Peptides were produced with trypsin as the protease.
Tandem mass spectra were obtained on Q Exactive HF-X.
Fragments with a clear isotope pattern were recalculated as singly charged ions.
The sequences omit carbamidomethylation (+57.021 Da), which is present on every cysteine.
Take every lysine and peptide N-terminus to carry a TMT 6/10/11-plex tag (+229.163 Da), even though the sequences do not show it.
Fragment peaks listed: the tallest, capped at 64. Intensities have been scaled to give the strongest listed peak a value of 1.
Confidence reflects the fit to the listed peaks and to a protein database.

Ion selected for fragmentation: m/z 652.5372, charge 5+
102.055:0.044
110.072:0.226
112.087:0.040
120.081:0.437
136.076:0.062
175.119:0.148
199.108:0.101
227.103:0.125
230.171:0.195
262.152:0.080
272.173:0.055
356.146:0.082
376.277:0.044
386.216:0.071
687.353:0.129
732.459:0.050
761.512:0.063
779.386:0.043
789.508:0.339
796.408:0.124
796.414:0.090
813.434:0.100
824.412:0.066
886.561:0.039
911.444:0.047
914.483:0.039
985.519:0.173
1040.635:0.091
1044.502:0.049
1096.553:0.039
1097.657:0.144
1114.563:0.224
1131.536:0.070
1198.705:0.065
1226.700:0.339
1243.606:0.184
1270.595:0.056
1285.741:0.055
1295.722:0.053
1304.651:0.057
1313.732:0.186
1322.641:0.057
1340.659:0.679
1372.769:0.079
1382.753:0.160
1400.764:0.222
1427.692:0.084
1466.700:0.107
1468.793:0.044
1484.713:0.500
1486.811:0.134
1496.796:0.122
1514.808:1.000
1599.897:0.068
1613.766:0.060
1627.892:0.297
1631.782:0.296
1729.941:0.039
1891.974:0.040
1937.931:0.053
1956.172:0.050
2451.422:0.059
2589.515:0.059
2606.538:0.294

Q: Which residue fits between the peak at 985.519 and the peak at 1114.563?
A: The gap equals 129.044 and corresponds to glutamate (E), which has a residue mass of 129.043.

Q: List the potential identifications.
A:
#1 AMKPPGGESSNLFGSPEEATPSSRPNR, secure

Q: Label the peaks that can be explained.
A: immonium E = 102.055, immonium R-NH3 = 112.087, immonium F = 120.081, y1+ = 175.119, internal-TP = 199.108, internal-PE = 227.103, cleaved tag = 230.171, internal-PEE = 356.146, y3+ = 386.216, a3+ = 761.512, b3+ = 789.508, y7-NH3+ = 796.408, y7+ = 813.434, b4+ = 886.561, y8+ = 914.483, y9+ = 985.519, b6+ = 1040.635, y10-H2O+ = 1096.553, b7+ = 1097.657, y10+ = 1114.563, a8+ = 1198.705, b8+ = 1226.700, y11+ = 1243.606, a9+ = 1285.741, b9-H2O+ = 1295.722, b9+ = 1313.732, y12-H2O+ = 1322.641, y12+ = 1340.659, a10+ = 1372.769, b10-H2O+ = 1382.753, b10+ = 1400.764, y13+ = 1427.692, y14-H2O+ = 1466.700, y14+ = 1484.713, a11+ = 1486.811, b11-H2O+ = 1496.796, b11+ = 1514.808, a12+ = 1599.897, y15-H2O+ = 1613.766, b12+ = 1627.892, y15+ = 1631.782